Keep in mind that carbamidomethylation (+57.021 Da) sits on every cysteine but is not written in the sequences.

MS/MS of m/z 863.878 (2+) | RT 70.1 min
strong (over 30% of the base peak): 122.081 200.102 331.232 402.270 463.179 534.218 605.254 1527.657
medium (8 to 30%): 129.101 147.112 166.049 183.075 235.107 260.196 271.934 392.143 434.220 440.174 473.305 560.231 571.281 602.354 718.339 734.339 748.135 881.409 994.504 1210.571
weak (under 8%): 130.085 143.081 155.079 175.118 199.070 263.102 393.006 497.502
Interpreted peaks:
147.11  y1 +K
434.22  y4 +EGT
571.28  y5 +H
734.34  y6 +Y
881.41  y7 +F
994.50  y8 +L
1210.57  y10 +SE
1527.66  y13 +SDD
200.10  b2 +AQ
129.10  y1-H2O
130.09  y1-NH3
183.08  b2-NH3
Suggested sequence: AQSDDSELFYHEGTK
Certainty: 0.99
Close rivals: none in contention
Monoisotopic mass: 1725.7482 Da
Intensity explained: 30%
Bond coverage: 8 of 14
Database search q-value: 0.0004
Residues whose order the peaks leave open: A1-Q2, S3-D5, S6-E7, E12-T14

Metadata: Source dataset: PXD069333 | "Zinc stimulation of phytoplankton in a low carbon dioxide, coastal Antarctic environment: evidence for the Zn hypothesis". Recorded for this sample: organism: marine phytoplankton community (marine metagenome); material: seawater particulate biomass on GFF filter; setting: coastal Antarctic surface ocean, shipboard incubation; treatment: zinc. Protease used: trypsin. MS/MS acquired on Orbitrap Fusion.